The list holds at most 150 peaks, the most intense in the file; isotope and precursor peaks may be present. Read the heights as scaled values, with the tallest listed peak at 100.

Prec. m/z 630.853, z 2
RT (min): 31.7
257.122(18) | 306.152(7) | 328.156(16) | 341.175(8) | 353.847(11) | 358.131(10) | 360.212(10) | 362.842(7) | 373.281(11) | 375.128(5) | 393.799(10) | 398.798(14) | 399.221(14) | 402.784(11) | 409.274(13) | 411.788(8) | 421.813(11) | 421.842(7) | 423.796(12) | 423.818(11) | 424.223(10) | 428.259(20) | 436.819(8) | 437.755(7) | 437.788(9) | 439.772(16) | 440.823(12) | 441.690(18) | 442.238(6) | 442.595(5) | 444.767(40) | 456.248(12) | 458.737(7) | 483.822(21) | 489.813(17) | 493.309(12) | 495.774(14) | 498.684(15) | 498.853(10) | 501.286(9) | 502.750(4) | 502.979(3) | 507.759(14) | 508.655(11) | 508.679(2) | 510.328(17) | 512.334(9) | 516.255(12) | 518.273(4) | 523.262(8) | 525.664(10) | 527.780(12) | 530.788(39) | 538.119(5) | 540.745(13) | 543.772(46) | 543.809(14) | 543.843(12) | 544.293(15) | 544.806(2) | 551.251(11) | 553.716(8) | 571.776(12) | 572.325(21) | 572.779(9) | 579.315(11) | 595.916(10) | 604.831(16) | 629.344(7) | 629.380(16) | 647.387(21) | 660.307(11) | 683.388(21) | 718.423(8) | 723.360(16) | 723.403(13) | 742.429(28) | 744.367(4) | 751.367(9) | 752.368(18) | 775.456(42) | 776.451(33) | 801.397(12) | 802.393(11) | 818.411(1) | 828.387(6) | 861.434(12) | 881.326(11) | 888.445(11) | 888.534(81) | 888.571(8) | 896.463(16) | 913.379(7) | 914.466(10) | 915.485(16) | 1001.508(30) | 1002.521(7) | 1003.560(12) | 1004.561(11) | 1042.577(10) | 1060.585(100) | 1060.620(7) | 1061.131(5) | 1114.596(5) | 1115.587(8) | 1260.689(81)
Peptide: SIGDLGAHHLLK - 99%
Intensity explained: 36%
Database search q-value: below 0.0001
Stretches of unproven order: S1-I2
Peak annotations: 373.281 y3+, 399.221 internal IGDL, 444.767 y8++, 493.309 y4-NH3+, 501.286 internal HHLL, 510.328 y4+, 530.788 y10++, 647.387 y5+, 718.423 y6+, 751.367 b8+, 775.456 y7+, 888.445 b9+, 888.534 y8+, 1001.508 b10+, 1003.560 y9+, 1004.561 y9+ M+1, 1042.577 y10-H2O+, 1060.585 y10+, 1114.596 b11+, 1260.689 prec+

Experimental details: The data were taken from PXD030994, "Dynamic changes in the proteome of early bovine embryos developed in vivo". This sample is of Bos taurus origin. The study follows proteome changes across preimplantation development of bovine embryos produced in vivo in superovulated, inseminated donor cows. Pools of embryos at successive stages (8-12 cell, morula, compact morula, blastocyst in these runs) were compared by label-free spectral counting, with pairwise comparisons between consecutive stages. The sample: strain: Holstein (donor dams); material: pooled embryos; setting: developed in vivo; time: blastocyst. The proteins had been digested by trypsin. Data acquired on timsTOF Pro.